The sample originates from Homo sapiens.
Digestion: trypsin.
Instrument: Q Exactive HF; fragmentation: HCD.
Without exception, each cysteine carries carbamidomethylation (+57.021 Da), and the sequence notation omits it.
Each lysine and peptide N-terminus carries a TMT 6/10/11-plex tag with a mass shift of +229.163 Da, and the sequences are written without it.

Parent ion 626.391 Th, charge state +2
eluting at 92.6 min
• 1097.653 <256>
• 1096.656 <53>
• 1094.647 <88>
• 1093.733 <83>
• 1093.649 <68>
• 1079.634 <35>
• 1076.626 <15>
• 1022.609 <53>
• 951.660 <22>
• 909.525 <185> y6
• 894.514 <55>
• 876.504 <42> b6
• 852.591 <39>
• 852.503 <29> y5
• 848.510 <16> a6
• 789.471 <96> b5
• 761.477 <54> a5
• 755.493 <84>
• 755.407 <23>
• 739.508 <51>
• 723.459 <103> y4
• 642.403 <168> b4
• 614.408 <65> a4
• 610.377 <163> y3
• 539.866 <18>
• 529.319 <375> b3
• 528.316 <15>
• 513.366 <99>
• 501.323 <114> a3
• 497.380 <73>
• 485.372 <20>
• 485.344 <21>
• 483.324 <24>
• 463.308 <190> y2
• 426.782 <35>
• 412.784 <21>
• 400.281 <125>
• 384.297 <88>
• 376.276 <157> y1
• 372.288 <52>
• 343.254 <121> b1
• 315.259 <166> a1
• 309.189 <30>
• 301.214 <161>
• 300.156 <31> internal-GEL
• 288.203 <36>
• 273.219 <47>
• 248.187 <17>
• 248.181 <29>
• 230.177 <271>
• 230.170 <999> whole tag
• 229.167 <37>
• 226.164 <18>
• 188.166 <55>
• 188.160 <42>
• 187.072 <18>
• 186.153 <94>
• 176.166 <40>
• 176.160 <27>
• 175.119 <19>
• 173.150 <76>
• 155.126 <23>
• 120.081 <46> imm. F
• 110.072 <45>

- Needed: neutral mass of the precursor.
  In daltons, 1250.767, from (m/z − 1.00728) × 2.

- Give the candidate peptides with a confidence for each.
  1. IGELFSK [very strong, 99%]

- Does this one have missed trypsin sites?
  The peptide contains none.

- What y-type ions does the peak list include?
  y1, y2, y3, y4, y5 and y6.

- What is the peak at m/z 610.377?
  The ion y3 gives the peak at m/z 610.377; it corresponds to the last 3 residues (FSK), charge 1+.

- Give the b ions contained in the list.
  b1, b3, b4, b5 and b6.